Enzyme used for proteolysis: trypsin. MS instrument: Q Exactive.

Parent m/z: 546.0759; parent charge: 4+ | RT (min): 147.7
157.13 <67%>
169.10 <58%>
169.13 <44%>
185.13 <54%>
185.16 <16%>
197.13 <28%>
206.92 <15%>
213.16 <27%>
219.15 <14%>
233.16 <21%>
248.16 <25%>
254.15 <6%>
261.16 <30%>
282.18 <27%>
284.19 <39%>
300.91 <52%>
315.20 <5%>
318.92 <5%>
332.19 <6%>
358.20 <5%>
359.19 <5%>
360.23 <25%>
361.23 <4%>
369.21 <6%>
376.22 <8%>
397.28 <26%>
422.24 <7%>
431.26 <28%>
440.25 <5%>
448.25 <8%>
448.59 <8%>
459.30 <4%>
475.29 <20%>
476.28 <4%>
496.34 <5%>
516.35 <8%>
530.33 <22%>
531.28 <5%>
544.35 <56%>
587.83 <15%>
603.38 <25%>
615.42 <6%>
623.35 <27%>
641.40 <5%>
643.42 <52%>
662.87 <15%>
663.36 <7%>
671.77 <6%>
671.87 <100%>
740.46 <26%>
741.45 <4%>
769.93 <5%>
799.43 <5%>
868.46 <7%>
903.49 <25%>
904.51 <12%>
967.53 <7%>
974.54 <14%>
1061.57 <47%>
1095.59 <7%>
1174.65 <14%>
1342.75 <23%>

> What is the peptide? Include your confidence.
ALVLFVPVPALSAYHKVQTK (0.99)

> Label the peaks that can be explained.
* 248.16 = y2+
* 376.22 = y3+
* 475.29 = y4+
* 603.38 = y5+
* 903.49 = y7+
* 974.54 = y8+
* 1061.57 = y9+
* 531.28 = y9++
* 1174.65 = y10+
* 587.83 = y10++
* 623.35 = y11++
* 1342.75 = y12+
* 671.87 = y12++
* 448.25 = y12+++
* 769.93 = y14++
* 185.13 = b2+
* 284.19 = b3+
* 397.28 = b4+
* 544.35 = b5+
* 643.42 = b6+
* 358.20 = y3-H2O+
* 359.19 = y3-NH3+
* 662.87 = y12-H2O++
* 663.36 = y12-NH3++
* 157.13 = a2+
* 516.35 = a5+
* 615.42 = a6+
* 169.10 = int(PA)
* 169.13 = int(VP-CO)
* 185.16 = int(LV-CO)
* 197.13 = int(VP)
* 213.16 = int(LV)
* 233.16 = int(LF-CO)
* 261.16 = int(LF)
* 282.18 = int(PAL)
* 360.23 = int(VLF)
* 369.21 = int(PALS)
* 440.25 = int(PALSA)
* 459.30 = int(VLFV)
* 448.59 = y12+++ isotope